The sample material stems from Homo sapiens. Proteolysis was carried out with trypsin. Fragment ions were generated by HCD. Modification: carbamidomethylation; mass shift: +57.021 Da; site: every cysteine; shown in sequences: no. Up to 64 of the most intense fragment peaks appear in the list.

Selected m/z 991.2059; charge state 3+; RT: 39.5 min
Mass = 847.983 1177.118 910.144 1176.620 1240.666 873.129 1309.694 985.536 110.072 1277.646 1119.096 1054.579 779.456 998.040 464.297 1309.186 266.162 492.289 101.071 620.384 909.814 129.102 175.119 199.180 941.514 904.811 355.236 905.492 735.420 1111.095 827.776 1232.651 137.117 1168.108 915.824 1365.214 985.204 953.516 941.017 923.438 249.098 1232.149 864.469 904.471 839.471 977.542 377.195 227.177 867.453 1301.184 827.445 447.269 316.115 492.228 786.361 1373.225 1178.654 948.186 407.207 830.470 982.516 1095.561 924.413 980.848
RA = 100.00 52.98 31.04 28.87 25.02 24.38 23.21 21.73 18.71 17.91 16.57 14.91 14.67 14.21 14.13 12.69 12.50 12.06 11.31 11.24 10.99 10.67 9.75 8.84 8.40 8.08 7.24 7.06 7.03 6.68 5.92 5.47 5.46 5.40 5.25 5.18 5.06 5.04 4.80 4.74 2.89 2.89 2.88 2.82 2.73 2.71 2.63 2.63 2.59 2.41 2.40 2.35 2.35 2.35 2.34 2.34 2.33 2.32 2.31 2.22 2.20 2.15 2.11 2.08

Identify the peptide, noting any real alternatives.
ILQHKDELNADHPFIYIIRHNKTR (very strong)

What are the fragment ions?
101.071 Imm-Q | 110.072 Imm-H | 175.119 y1 | 199.180 a2 | 227.177 b2 | 266.162 internal-HK | 355.236 b3 | 464.297 a4 | 492.289 b4 | 620.384 b5 | 735.420 b6 | 779.456 y12(2+) | 839.471 y13-NH3(2+) | 847.983 y13(2+) | 864.469 b7 | 873.129 y21(3+) | 905.492 y14(2+) | 941.017 y15(2+) | 941.514 y15(2+) M+1 | 953.516 y23(3+) | 977.542 b8 | 985.204 precursor-H2O(3+) | 985.536 precursor-NH3(3+) | 998.040 y16(2+) | 1054.579 y17(2+) | 1119.096 y18(2+) | 1168.108 y19-NH3(2+) | 1176.620 y19(2+) | 1177.118 y19(2+) M+1 | 1232.149 y20-NH3(2+) | 1232.651 y20-NH3(2+) M+1 | 1240.666 y20(2+) | 1277.646 b11 | 1309.186 y21(2+) | 1309.694 y21(2+) M+1 | 1373.225 y22(2+)